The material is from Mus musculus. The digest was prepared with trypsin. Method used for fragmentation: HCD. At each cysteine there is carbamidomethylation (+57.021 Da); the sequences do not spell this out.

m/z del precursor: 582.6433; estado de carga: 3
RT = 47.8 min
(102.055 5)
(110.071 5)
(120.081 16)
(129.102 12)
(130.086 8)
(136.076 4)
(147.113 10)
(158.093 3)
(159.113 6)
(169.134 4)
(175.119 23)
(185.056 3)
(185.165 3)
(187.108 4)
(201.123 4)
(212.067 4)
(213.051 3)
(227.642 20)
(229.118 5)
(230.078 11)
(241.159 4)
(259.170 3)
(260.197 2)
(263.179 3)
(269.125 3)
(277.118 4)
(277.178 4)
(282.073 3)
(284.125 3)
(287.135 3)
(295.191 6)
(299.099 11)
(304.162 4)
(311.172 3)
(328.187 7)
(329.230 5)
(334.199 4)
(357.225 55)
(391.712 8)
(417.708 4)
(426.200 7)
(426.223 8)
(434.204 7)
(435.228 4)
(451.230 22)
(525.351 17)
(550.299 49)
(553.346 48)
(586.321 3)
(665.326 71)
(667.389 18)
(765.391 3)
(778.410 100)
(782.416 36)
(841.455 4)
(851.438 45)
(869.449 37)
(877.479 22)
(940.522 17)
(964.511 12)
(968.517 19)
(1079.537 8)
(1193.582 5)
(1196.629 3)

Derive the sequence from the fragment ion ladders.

The precursor m/z of 582.6433 at charge 3+ translates to a neutral mass of 1744.908 Da.

y series, reading in from the C-terminus, initial value water plus a proton (19.018):
y1 175.119: +156.101 = R
y2 304.162: +129.043 = E
y3 451.230: +147.068 = F
y4 550.299: +99.069 = V
y5 665.326: +115.027 = D
y6 778.410: +113.084 = L/I
y7 877.479: +99.069 = V
y8 964.511: +87.032 = S
y9 1079.537: +115.026 = D
y10 1193.582: +114.045 = N
Difference between MH+ and the last y ion: 552.33 = an unassigned stretch

The b ions, taken from the N-terminus, build up from a proton (1.007):
b? 357.225: +356.218 = an unassigned stretch
b? 553.346: +196.121 = a gap that fits P + V (order open)
b? 667.389: +114.043 = N
b? 782.416: +115.027 = D
b? 869.449: +87.033 = S
b? 968.517: +99.068 = V
b? 1196.629: +228.112 = a gap that fits D + L/I, or E + V, or M + P (order open)

What the steps support is {356.218}{196.121}NDSVLDVFER; they leave the rest open. L is written for L/I.

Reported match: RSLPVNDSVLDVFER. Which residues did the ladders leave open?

356.218 = RSL (calculated 356.217)
196.121 = PV (calculated 196.121)
Peptide mass: 1744.911 Da (calculated).

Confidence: high, 99%
Assignments: 102.055 -> imm E; 120.081 -> imm F; 158.093 -> y1-NH3; 159.113 -> int. SV-CO; 175.119 -> y1; 187.108 -> int. SV; 201.123 -> int. SL; 227.642 -> b4++; 229.118 -> int. LD; 230.078 -> int. ND; 277.118 -> int. FE; 277.178 -> b5++; 287.135 -> y2-NH3; 304.162 -> y2; 311.172 -> int. PVN; 328.187 -> int. VLD; 329.230 -> a3; 334.199 -> b6++; 357.225 -> b3; 391.712 -> b7++; 426.200 -> int. PVND; 426.223 -> b8-H2O++; 434.204 -> y3-NH3; 435.228 -> b8++; 451.230 -> y3; 525.351 -> a5; 550.299 -> y4; 553.346 -> b5; 665.326 -> y5; 667.389 -> b6; 765.391 -> b7-NH3; 778.410 -> y6; 782.416 -> b7; 841.455 -> a8; 851.438 -> b8-H2O; 869.449 -> b8; 877.479 -> y7; 940.522 -> a9; 964.511 -> y8; 968.517 -> b9; 1079.537 -> y9; 1193.582 -> y10; 1196.629 -> b11